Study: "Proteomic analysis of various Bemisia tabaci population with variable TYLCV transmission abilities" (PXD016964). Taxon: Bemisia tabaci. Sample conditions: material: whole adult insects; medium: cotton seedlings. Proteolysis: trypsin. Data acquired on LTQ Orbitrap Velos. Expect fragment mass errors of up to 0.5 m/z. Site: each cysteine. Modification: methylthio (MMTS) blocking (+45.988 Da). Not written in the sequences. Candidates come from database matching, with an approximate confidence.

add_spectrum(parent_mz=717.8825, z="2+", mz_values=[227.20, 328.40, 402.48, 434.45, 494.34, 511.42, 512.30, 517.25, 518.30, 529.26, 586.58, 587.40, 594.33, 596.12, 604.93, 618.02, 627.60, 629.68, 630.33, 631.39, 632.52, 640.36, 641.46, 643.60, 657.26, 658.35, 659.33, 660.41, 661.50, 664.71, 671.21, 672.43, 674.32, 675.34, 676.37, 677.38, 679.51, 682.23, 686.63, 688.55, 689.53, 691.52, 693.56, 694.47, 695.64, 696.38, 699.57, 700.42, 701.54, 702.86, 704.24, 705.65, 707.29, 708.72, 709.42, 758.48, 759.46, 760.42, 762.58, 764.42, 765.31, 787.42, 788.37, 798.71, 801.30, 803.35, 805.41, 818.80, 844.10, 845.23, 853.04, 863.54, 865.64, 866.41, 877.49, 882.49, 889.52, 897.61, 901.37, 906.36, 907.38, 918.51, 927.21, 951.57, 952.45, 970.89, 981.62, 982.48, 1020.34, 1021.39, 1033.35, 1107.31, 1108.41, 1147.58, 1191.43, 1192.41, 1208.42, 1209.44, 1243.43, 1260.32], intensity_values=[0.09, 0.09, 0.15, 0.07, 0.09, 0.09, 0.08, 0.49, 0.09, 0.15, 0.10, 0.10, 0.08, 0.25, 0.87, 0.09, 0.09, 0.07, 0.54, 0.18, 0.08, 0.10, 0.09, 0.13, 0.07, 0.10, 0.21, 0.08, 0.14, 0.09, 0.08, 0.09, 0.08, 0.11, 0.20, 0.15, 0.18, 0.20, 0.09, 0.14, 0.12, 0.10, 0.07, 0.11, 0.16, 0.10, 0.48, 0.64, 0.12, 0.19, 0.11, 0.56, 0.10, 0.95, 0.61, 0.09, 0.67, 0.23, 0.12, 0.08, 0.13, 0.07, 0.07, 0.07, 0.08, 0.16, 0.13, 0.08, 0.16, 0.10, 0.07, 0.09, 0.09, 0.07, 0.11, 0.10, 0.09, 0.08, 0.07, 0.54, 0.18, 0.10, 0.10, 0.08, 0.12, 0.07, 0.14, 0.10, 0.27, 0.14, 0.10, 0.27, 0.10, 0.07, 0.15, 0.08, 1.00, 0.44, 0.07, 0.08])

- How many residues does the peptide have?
  12 residues long.

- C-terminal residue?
  The residue is arginine (R).

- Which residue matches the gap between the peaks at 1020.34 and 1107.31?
  The difference is 86.97, which corresponds to serine (S), residue mass 87.03.

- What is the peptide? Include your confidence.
  IITSNFELDNIR, 99%

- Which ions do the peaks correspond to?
  1208.42 y10; 708.72 p-H2O++; 604.93 y10++; 759.46 y6; 906.36 y7; 630.33 y5; 517.25 y4; 1209.44 y10 isotope; 1020.34 y8; 1107.31 y9; 760.42 y6 isotope; 659.33 b6-NH3; 676.37 b6; 631.39 y5 isotope; 907.38 y7 isotope; 529.26 b5; 1021.39 y8 isotope; 661.50 y11++; 805.41 b7; 658.35 b6-H2O; 1108.41 y9 isotope; 1033.35 b9; 918.51 b8; 227.20 b2; 518.30 y4 isotope; 660.41 b6-NH3 isotope; 901.37 b8-NH3; 787.42 b7-H2O; 1243.43 b11-NH3; 1147.58 b10

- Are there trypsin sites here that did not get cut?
  Zero missed sites.

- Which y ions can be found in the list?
  y4, y5, y6, y7, y8, y9, y10 and y11.

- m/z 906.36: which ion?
  The ion observed at m/z 906.36 is y7. It represents the last 7 residues (FELDNIR), charge 1+.